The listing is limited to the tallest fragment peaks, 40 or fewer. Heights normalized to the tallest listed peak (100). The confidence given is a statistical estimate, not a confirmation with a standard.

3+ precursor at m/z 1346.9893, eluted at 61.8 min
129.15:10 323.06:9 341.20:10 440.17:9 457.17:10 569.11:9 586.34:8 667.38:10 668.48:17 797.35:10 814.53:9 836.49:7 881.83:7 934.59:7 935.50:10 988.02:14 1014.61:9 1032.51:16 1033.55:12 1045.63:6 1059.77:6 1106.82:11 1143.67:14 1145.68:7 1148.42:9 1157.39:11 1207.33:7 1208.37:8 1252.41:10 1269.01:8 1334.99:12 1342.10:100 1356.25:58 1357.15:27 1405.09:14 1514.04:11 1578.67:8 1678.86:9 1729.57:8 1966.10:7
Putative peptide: QGTAVEVEAESLDPTVKPVDVGGDEPEEKVVTSENEAGK
Reliability: 0.60
Not ruled out: none in contention
Peaks accounted for: 129.15 is y1-H2O, 341.20 is b4-NH3, 440.17 is b5-NH3, 457.17 is b5, 586.34 is b6, 667.38 is b7-H2O, 668.48 is b7-NH3, 797.35 is b8-NH3, 814.53 is b8, 934.59 is y9, 1014.61 is b10, 1207.33 is y23++

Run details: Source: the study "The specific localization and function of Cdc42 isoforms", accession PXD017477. Sample from Homo sapiens. Sample conditions: strain: HEK; material: cell lysate; extract: GFP-Trap immunoprecipitation, on-bead trypsin/LysC digest; time: 2 days after transfection. Proteolysis was carried out with trypsin. The peptide ions were fragmented by HCD; the mass spectrometer was Orbitrap Fusion. MS2 resolution: low (0.5 m/z tolerance).